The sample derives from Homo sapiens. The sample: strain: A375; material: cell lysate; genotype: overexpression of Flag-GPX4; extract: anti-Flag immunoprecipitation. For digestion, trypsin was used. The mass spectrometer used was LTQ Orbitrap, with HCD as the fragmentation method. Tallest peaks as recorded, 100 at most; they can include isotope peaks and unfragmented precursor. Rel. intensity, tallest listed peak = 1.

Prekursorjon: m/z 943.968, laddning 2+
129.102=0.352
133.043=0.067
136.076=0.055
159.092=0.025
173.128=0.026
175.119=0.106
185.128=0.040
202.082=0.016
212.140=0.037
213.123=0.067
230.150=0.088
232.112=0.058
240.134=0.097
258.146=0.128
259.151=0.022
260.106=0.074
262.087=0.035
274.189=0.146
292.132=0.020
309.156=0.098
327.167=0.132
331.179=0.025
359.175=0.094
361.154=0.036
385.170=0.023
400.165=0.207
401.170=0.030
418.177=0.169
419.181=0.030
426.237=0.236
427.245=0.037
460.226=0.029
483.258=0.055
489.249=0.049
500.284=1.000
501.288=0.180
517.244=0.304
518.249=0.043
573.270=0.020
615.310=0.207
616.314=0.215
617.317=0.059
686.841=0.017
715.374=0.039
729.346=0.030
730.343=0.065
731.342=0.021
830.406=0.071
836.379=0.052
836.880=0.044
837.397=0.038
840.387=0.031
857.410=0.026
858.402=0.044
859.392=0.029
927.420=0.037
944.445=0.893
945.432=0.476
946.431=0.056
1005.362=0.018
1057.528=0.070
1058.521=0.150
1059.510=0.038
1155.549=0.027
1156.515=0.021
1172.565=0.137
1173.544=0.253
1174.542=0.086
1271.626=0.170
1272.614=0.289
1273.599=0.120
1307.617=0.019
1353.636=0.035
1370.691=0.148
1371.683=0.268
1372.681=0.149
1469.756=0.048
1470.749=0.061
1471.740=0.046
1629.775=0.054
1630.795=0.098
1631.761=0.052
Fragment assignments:
* 129.102 = a(1)
* 133.043 = imm(C(cam))
* 175.119 = y(1)
* 230.150 = a(2)
* 232.112 = int(C[Carbamidomethyl]V-CO)
* 240.134 = b(2)-H2O
* 258.146 = b(2)
* 259.151 = b(2) iso1
* 260.106 = int(C[Carbamidomethyl]V)
* 262.087 = int(TC[Carbamidomethyl])
* 274.189 = y(2)
* 359.175 = int(C[Carbamidomethyl]VV)
* 361.154 = int(TC[Carbamidomethyl]V)
* 400.165 = b(3)-H2O
* 401.170 = b(3)-H2O iso1
* 418.177 = b(3)
* 419.181 = b(3) iso1
* 460.226 = int(TC[Carbamidomethyl]VV)
* 483.258 = y(4)-NH3
* 489.249 = a(4)
* 500.284 = y(4)
* 501.288 = y(4) iso1
* 517.244 = b(4)
* 518.249 = b(4) iso1
* 615.310 = y(5)
* 616.314 = b(5)
* 617.317 = b(5) iso1
* 715.374 = b(6)
* 729.346 = y(6)
* 830.406 = b(7)
* 840.387 = y(7)-NH3
* 857.410 = y(7)
* 927.420 = y(8)-NH3
* 1057.528 = y(9)
* 1155.549 = y(10)-NH3
* 1172.565 = y(10)
* 1271.626 = y(11)
* 1272.614 = b(11)
* 1370.691 = y(12)
* 1469.756 = y(13)
* 1470.749 = y(13) iso1
* 1471.740 = y(13) iso2
* 1629.775 = y(14)
Peptide call: [Carbamidomethyl]-VTC[Carbamidomethyl]VVVDISQNDPEVR (prob. 75%)
Observed mass: 1885.921 Da